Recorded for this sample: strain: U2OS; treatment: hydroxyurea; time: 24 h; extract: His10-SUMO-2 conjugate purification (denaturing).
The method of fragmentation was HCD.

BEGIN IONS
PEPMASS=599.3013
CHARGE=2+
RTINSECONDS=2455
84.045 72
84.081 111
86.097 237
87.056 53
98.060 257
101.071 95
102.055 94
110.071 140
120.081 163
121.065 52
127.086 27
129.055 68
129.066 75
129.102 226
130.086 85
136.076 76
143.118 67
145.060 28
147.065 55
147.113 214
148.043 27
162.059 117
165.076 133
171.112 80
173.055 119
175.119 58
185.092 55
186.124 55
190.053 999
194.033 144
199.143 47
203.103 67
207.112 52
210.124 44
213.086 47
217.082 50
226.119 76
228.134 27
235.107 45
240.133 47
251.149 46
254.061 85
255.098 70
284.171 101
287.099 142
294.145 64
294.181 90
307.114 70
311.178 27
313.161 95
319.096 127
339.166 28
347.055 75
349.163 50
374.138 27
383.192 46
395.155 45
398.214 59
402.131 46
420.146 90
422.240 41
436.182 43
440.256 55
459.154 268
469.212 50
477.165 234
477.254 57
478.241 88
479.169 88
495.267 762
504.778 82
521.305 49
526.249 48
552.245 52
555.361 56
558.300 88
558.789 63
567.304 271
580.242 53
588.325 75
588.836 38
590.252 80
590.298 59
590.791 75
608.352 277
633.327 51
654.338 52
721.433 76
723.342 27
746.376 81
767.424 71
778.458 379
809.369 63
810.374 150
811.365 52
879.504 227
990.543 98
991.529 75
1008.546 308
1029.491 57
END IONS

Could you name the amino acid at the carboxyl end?
K (lysine).

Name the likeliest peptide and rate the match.
[Acetyl]-M[Oxidation]ETGLLPNHK 99%

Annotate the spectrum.
84.05 is Imm-E-H2O, 84.08 is Imm-K-NH3, 86.10 is Imm-L/I, 87.06 is Imm-N, 102.06 is Imm-E, 110.07 is Imm-H, 129.10 is y1-H2O, 130.09 is y1-NH3, 143.12 is int. GL-CO, 147.11 is y1, 162.06 is a1, 171.11 is int. GL, 190.05 is b1, 255.10 is b2-CH4SO, 284.17 is y2, 319.10 is b2, 349.16 is int. PNH, 398.21 is y3, 402.13 is b3-H2O, 420.15 is b3, 440.26 is y8++, 459.15 is b4-H2O, 477.17 is b4, 477.25 is y4-H2O, 478.24 is y4-NH3, 495.27 is y4, 504.78 is y9++, 526.25 is b9++, 567.30 is prec-CH4SO++, 590.25 is b5, 590.30 is prec-H2O++, 590.79 is prec-NH3++, 608.35 is y5, 721.43 is y6, 778.46 is y7, 879.50 is y8, 990.54 is y9-H2O, 991.53 is y9-NH3, 1008.55 is y9

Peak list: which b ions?
b1, b2, b3, b4, b5 and b9.